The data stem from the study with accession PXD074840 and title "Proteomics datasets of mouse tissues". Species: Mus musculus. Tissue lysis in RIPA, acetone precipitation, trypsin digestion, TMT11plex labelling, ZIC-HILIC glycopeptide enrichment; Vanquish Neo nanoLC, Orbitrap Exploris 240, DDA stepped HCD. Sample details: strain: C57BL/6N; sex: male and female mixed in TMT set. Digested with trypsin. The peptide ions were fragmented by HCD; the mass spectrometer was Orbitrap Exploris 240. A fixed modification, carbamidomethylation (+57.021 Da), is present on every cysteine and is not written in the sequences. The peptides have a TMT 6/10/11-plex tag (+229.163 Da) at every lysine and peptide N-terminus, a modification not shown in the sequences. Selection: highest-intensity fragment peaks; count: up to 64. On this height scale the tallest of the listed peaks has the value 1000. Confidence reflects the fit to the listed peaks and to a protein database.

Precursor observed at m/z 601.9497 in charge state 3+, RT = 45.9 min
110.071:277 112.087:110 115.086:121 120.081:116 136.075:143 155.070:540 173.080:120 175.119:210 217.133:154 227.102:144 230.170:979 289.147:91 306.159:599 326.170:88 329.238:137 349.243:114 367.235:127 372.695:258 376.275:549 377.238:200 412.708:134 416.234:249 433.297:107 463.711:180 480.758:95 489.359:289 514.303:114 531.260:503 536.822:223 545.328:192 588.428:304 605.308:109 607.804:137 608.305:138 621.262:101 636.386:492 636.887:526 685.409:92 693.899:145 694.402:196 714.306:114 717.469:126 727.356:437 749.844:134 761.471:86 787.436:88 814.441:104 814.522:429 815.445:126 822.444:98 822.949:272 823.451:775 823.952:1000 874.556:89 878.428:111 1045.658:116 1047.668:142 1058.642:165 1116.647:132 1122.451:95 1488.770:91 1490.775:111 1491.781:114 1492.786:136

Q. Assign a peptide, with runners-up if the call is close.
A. FPAMSDAYDRDMR, secure, 99%

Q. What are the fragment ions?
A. 175.119 = y_1 | 306.159 = y_2 | 289.147 = y_4^2 | 463.711 = y_7^2 | 714.306 = y_12^2 | 377.238 = b_1 | 545.328 = b_3 | 878.428 = b_6 | 749.844 = b_11^2 | 349.243 = a_1 | 112.087 = imm(R-17) | 120.081 = imm(F) | 136.075 = imm(Y) | 230.170 = cleaved tag

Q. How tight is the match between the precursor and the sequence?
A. The theoretical m/z is 601.9500, which gives an error of -0.6 ppm.

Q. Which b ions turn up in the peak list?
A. b1, b3, b6 and b11.